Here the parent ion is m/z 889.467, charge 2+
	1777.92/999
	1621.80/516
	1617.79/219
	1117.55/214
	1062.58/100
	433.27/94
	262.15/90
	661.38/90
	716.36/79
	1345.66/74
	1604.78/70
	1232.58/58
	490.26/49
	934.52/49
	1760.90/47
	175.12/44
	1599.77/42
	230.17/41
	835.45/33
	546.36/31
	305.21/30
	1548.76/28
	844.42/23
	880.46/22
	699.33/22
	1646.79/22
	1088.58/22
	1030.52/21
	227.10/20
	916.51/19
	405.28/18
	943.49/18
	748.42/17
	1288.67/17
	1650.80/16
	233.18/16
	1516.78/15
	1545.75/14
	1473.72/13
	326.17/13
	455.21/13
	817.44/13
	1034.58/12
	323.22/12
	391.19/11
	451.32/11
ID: [TMTpro]-QLDSSVQPEVESR (secure)
PTMs: a TMTpro tag on the N-terminus | Share of listed intensity explained: 67% | Bonds covered: 11 of 12 | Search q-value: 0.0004 | Protein's organism: Python bivittatus | Neutral mass: 1776.919 Da | Order taken from the database: P8-E9
Peak identities:
	1777.92/999 = parent
	1621.80/516 = unassigned
	1617.79/219 = unassigned
	1117.55/214 = y10
	1062.58/100 = b7
	433.27/94 = b1
	262.15/90 = y2
	661.38/90 = b3
	716.36/79 = y6
	1345.66/74 = y12
	1604.78/70 = unassigned
	1232.58/58 = y11
	490.26/49 = y4
	934.52/49 = b6
	1760.90/47 = unassigned
	175.12/44 = y1
	1599.77/42 = unassigned
	230.17/41 = unassigned
	835.45/33 = b5
	546.36/31 = b2
	305.21/30 = tag ion
	1548.76/28 = unassigned
	844.42/23 = y7
	880.46/22 = parent-18(2+)
	699.33/22 = y6-17
	1646.79/22 = unassigned
	1088.58/22 = unassigned
	1030.52/21 = y9
	227.10/20 = unassigned
	916.51/19 = b6-18
	405.28/18 = a1
	943.49/18 = y8
	748.42/17 = b4
	1288.67/17 = b9
	1650.80/16 = unassigned
	233.18/16 = unassigned
	1516.78/15 = b11
	1545.75/14 = unassigned
	1473.72/13 = unassigned
	326.17/13 = int(PEV)
	455.21/13 = int(PEVE)
	817.44/13 = b5-18
	1034.58/12 = a7
	323.22/12 = unassigned
	391.19/11 = y3
	451.32/11 = unassigned

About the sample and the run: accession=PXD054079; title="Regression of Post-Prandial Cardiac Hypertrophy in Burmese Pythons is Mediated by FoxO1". The sample comes from Python bivittatus. The sample: material: heart ventricle tissue; mixed: pooled feeding timepoints (TMT multiplex). Proteins were subjected to digestion with trypsin. Analysis was carried out on Q Exactive HF-X. The software merged each recognised isotope cluster into one peak at charge 1.